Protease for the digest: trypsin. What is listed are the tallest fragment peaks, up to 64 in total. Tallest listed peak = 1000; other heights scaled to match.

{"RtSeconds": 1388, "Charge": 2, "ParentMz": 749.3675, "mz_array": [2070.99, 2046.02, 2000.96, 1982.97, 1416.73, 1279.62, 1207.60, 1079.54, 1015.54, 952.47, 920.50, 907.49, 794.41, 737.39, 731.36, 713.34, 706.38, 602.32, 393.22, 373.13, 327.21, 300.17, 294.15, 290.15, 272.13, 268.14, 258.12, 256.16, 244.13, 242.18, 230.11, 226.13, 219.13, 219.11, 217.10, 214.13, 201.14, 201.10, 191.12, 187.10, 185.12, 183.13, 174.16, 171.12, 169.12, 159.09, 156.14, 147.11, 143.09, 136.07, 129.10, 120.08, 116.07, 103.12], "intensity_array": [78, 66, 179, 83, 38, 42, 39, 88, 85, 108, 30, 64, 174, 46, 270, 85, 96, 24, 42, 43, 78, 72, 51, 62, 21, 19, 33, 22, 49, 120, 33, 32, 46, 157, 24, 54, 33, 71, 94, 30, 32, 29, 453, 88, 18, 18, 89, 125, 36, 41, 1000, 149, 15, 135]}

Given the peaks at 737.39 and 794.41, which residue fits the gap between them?
Observed difference: 57.02. Matching residue: glycine (G). Residue mass: 57.02.

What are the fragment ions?
m/z 393.22: y3 +VM[Oxidation]K
m/z 737.39: y7
m/z 794.41: y8 +G
m/z 907.49: y9 +I
m/z 1079.54: y11 +GD
m/z 1279.62: y13 +AE
m/z 219.11: b2 +FA
m/z 290.15: b3 +A
m/z 129.10: y1-H2O
m/z 1015.54: y11-CH4SO
m/z 201.10: b2-H2O
m/z 191.12: a2
m/z 373.13: internal AEGD
m/z 120.08: F immonium

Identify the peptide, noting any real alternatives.
FAAEGDIGSGSIVM[Oxidation]K
Match probability: 0.99